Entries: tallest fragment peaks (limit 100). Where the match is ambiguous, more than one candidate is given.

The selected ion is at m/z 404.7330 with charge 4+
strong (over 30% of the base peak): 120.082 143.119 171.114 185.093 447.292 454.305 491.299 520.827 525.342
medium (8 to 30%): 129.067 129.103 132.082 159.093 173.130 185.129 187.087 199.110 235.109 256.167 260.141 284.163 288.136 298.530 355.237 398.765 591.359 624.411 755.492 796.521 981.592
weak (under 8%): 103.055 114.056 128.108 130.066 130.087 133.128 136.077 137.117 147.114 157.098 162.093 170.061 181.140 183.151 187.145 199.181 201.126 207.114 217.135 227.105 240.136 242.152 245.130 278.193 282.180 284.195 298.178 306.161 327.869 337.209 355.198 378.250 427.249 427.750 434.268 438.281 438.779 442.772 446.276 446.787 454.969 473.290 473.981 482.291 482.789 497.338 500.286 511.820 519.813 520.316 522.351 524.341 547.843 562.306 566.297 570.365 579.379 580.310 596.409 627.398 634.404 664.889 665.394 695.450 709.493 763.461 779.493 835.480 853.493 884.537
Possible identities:
  TWFSIPEKNRPLK | 0.99
Monoisotopic mass: 1614.8882 Da | Precursor error: +9.1 ppm | Share of listed intensity explained: 30% | Measured neutral mass: 1614.903 Da | Order not shown by the fragments: T1-W2, N9-L12
Assignments:
| m/z | ion |
|---|---|
| 147.114 | y1 |
| 627.398 | y5 |
| 755.492 | y6 |
| 378.250 | y6(2+) |
| 884.537 | y7 |
| 442.772 | y7(2+) |
| 981.592 | y8 |
| 491.299 | y8(2+) |
| 327.869 | y8(3+) |
| 547.843 | y9(2+) |
| 591.359 | y10(2+) |
| 664.889 | y11(2+) |
| 288.136 | b2 |
| 129.103 | y1-H2O |
| 130.087 | y1-NH3 |
| 482.291 | y8-H2O(2+) |
| 482.789 | y8-NH3(2+) |
| 260.141 | a2 |
| 298.178 | int(SIP) |
| 355.198 | int(PEK) |
| 120.082 | imm(F) |
| 159.093 | imm(W) |
| 665.394 | y11(2+) 13C |

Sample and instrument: The sample under study is from Homo sapiens. Sample details: extract: whole proteome; method: triplex SILAC (light/medium/heavy), basic reversed-phase fractionation, Q Exactive; silac mix: light DMSO, medium lenalidomide 1 uM, heavy lenalidomide 10 uM; fraction: 19. Digested with trypsin. The method of fragmentation was HCD.